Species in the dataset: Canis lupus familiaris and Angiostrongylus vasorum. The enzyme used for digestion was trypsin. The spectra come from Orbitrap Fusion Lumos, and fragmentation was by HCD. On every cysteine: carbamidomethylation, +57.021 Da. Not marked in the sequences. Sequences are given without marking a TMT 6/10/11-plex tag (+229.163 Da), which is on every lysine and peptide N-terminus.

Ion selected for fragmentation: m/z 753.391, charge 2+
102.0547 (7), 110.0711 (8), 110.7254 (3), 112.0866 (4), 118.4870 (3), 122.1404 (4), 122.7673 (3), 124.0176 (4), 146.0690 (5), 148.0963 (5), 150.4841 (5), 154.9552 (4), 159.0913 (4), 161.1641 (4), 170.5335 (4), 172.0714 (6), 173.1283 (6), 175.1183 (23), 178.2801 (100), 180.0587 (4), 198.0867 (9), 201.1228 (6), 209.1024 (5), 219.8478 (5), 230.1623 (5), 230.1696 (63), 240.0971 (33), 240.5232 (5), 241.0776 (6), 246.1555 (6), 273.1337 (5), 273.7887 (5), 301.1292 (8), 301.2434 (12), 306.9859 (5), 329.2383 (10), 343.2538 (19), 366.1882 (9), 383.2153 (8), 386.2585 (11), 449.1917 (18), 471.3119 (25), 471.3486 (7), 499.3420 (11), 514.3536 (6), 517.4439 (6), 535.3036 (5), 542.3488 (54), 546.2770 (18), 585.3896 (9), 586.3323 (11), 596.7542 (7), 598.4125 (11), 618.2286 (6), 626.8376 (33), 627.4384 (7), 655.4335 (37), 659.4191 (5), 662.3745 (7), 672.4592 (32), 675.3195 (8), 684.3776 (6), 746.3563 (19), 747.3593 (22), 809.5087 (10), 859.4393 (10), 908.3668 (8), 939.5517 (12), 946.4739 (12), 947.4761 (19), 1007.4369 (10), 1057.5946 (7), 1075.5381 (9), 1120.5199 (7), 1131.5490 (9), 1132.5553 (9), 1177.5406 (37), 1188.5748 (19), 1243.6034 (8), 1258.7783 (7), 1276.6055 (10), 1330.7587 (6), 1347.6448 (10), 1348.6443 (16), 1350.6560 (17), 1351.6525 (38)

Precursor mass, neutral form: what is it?
From (m/z − 1.00728) × 2 we get 1504.767 Da.

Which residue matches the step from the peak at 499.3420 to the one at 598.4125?
The gap amounts to 99.0705; the matching residue is valine (V) at residue mass 99.0684.

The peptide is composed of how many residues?
Residue count: 12.

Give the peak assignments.
175.1183 = y1 +R; 449.1917 = y4 +GCG; 908.3668 = y8; 1007.4369 = y9 +V; 1120.5199 = y10 +L; 1177.5406 = y11 +G; 329.2383 = b1 +V; 386.2585 = b2 +G; 499.3420 = b3 +L; 598.4125 = b4 +V; 1057.5946 = b8; 618.2286 = y6-NH3; 301.2434 = a1; 471.3486 = a3; 102.0547 = immonium E; 112.0866 = immonium R-NH3; 159.0913 = immonium W; 230.1696 = tag ion

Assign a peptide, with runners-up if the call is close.
VGLVSWGEGCGR
Reliability: almost certain